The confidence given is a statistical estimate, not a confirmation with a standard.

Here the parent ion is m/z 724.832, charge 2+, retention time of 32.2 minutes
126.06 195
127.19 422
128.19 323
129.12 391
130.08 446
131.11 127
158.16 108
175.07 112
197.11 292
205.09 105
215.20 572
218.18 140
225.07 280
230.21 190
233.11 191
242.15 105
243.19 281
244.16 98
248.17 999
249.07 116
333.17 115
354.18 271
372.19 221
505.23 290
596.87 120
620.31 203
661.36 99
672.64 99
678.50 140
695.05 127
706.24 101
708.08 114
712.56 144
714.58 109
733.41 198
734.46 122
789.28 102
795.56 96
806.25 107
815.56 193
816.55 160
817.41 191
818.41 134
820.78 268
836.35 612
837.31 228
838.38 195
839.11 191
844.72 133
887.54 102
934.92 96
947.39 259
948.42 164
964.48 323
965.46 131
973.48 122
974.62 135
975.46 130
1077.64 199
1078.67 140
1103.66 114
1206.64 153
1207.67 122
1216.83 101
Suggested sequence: ELELQCLDGDDAK
Match confidence: secure, 99%
Alternatives: nothing close
PTMs: none
Monoisotopic mass: 1447.6501 Da
Matched intensity: 41%
Cleavages seen: 9 of 12
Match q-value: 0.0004
Protein's organism: Mus musculus
Interpreted peaks: 218.18 = y2, 333.17 = y3, 505.23 = y5, 620.31 = y6, 733.41 = y7, 836.35 = y8, 964.48 = y9, 1077.64 = y10, 1206.64 = y11, 243.19 = b2, 372.19 = b3, 129.12 = y1-18, 947.39 = y9-17, 354.18 = b3-18, 215.20 = a2, 973.48 = a9, 734.46 = y7 isotope, 837.31 = y8 isotope, 948.42 = y9-17 isotope, 965.46 = y9 isotope, 1078.67 = y10 isotope, 1207.67 = y11 isotope

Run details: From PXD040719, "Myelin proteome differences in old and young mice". Organism of origin: Mus musculus. Sample conditions: strain: C57BL/6J; material: sciatic nerve myelin fraction (pooled nerves); extract: myelin isolated by sucrose gradient ultracentrifugation. Enzyme used for proteolysis: trypsin. Measured on Orbitrap Fusion Lumos (HCD). Low-resolution MS/MS; allow 0.5 m/z on fragment masses.